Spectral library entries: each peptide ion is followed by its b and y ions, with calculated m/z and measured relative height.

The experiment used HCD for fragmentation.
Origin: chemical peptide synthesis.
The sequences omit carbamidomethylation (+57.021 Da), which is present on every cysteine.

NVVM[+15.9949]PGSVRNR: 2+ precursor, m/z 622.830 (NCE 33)
175.119:30 <y1>, 214.119:100 <b2>, 289.162:11 <y2>, 313.187:65 <b3>, 393.222:40 <y7++>
445.263:3 <y3>, 460.222:17 <b4>, 466.740:18 <y8++>, 516.274:36 <y9++>, 544.331:2 <y4>
565.809:9 <y10++>, 631.363:2 <y5>, 688.385:6 <y6>, 785.438:70 <y7>, 932.473:13 <y8>
956.498:3 <b9>, 1031.542:6 <y9>, 1070.541:6 <b10>

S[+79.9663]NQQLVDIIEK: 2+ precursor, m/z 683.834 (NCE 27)
147.113:15 <y1>, 276.155:22 <y2>, 282.049:4 <b2>, 389.239:23 <y3>, 410.107:8 <b3>
502.324:16 <y4>, 538.166:7 <b4>, 543.314:8 <y9++>, 617.350:58 <y5>, 651.250:5 <b5>
716.419:58 <y6>, 829.503:68 <y7>, 957.562:100 <y8>, 1085.620:6 <y9>

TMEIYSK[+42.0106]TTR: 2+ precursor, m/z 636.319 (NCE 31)
175.119:4 <y1>, 233.095:44 <b2>, 276.167:4 <y2>, 362.138:45 <b3>, 377.214:8 <y3>
399.211:5 <y6++>, 455.753:1 <y7++>, 475.222:5 <b4>, 547.320:10 <y4>, 634.352:45 <y5>
797.415:100 <y6>, 910.499:53 <y7>, 1039.542:82 <y8>, 1170.582:2 <y9>

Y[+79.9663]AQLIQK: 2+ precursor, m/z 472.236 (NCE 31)
147.113:83 <y1>, 275.171:90 <y2>, 315.074:75 <b2>, 315.203:2 <y5++>, 388.255:78 <y3>
443.133:100 <b3>, 501.340:99 <y4>, 556.217:42 <b4>, 629.398:60 <y5>, 669.301:5 <b5>
700.435:45 <y6>

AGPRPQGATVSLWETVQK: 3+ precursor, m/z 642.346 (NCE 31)
129.066:6 <b2>, 147.113:20 <y1>, 226.119:7 <b3>, 275.171:25 <y2>, 304.169:3 <b6++>
332.680:8 <b7++>, 368.198:19 <b8++>, 374.240:18 <y3>, 382.220:10 <b4>, 395.708:9 <y6++>
418.722:34 <b9++>, 452.250:2 <y7++>, 468.257:6 <b10++>, 475.287:36 <y4>, 479.272:2 <b5>
511.773:16 <b11++>, 545.301:6 <y9++>, 568.315:4 <b12++>, 604.330:49 <y5>, 607.331:18 <b6>
661.354:6 <b13++>, 664.353:19 <b7>, 725.875:4 <b14++>, 735.390:46 <b8>, 772.409:4 <y14++>
776.399:3 <b15++>, 790.409:100 <y6>, 836.437:51 <b9>, 850.460:1 <y15++>, 889.963:2 <b17++>
898.986:3 <y16++>, 903.493:24 <y7>, 935.506:19 <b10>, 990.525:58 <y8>, 1022.538:16 <b11>
1089.594:9 <y9>, 1135.622:17 <b12>, 1190.642:4 <y10>, 1321.701:1 <b13>

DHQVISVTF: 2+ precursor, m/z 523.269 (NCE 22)
166.086:66 <y1>, 253.093:2 <b2>, 267.134:100 <y2>, 340.672:2 <b6++>, 366.202:4 <y3>
381.152:4 <b3>, 390.206:6 <b7++>, 440.730:45 <b8++>, 453.234:6 <y4>, 480.220:15 <b4>
566.318:2 <y5>, 593.304:38 <b5>, 680.336:17 <b6>, 779.405:32 <b7>, 880.452:45 <b8>

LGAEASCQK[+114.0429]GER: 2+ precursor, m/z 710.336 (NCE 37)
171.113:41 <b2>, 175.119:20 <y1>, 242.150:21 <b3>, 361.183:31 <y3>, 603.321:21 <y4>
731.379:16 <y5>, 891.410:37 <y6>, 978.442:100 <y7>, 1049.479:90 <y8>, 1178.522:28 <y9>
1306.580:14 <y11>

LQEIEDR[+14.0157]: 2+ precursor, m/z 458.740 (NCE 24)
189.135:5 <y1>, 242.150:42 <b2>, 273.648:2 <y4++>, 304.162:6 <y2>, 371.193:10 <b3>
402.198:10 <y6++>, 433.204:14 <y3>, 546.288:23 <y4>, 675.331:100 <y5>, 803.389:8 <y6>